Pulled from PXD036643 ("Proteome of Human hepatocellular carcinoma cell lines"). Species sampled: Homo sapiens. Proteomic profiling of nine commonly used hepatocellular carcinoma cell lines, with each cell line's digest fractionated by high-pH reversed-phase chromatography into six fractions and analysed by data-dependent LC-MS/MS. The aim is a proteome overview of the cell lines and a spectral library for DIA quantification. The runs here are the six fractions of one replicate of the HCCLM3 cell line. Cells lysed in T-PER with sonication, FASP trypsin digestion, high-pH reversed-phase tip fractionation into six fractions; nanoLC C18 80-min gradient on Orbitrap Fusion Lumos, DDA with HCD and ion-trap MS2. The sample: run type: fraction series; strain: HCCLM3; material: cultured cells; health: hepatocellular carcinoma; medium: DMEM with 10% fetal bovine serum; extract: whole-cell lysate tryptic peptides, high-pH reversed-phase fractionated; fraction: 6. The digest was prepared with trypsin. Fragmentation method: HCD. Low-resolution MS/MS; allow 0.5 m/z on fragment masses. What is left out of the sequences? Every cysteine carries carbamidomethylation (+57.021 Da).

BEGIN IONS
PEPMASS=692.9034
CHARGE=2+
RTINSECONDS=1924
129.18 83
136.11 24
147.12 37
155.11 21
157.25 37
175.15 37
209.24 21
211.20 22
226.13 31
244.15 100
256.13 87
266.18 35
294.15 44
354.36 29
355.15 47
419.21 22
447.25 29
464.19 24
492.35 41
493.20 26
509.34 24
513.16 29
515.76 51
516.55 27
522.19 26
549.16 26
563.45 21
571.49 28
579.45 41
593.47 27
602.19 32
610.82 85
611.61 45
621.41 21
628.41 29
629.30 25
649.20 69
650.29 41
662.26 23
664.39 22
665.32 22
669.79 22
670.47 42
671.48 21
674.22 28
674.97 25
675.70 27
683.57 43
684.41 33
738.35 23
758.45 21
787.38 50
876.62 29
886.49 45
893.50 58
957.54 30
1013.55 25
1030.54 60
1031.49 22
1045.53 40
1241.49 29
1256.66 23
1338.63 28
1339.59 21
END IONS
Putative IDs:
1) GVVVHGLTLHQPK	0.98
Error: -4.6 ppm; Protein match: Kinesin-like protein KIF18A (KIF18A, Q8NI77); Residues: 186-198; Order not fixed by the main ion series: T8-L9
Ions assigned: 129.18 [a2 or y1-H2O], 147.12 [y1], 226.13 [y2-H2O], 244.15 [y2], 256.13 [b3], 355.15 [b4], 419.21 [y7++], 447.25 [y8++], 464.19 [a5], 492.35 [b5], 509.34 [y4], 515.76 [y9++], 549.16 [b6], 571.49 [b11++], 662.26 [b7], 664.39 [y12++], 683.57 [parent-H2O++], 893.50 [y8], 1013.55 [b10], 1030.54 [y9], 1031.49 [y9 isotope]